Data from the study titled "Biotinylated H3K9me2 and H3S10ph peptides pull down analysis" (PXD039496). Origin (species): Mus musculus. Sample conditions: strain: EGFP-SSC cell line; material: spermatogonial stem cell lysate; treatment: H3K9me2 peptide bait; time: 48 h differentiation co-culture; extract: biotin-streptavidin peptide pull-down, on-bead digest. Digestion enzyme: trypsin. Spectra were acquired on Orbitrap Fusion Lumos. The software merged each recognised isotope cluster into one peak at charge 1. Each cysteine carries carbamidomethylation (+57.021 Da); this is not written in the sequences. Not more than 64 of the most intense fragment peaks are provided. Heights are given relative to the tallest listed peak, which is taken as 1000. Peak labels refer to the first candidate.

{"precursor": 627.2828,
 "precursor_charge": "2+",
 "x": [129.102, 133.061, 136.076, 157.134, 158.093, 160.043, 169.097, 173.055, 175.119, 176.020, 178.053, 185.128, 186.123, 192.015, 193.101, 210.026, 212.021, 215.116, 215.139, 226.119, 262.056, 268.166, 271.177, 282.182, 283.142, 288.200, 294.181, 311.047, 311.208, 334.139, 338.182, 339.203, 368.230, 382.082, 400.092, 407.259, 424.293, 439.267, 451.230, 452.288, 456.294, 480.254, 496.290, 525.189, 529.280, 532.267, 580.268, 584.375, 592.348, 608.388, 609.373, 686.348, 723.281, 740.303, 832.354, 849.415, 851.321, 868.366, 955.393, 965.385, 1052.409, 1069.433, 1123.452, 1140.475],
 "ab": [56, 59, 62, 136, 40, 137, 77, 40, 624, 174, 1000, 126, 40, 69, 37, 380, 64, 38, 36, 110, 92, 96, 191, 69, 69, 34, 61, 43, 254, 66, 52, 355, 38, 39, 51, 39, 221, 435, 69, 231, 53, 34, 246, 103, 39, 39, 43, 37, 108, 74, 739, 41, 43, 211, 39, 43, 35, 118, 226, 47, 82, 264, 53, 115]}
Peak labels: {"157.134": "a2", "158.093": "y1-17", "175.119": "y1", "185.128": "b2", "271.177": "a3", "451.230": "y3", "580.268": "y4", "723.281": "y5-17", "740.303": "y5", "868.366": "y6", "955.393": "y7", "1052.409": "y8-17", "1069.433": "y8", "1123.452": "y9-17", "1140.475": "y9"}
Candidate sequences:
1) LANSQCEFER, confident
Mods: only the fixed ones | Formula: C51H80N16O19S | Calculated monoisotopic mass: 1252.5506 Da | Matched intensity: 27% | Backbone bonds with an ion: 8 of 9 | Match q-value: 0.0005 | Taxon: Mus musculus | Observed mass: 1252.551 Da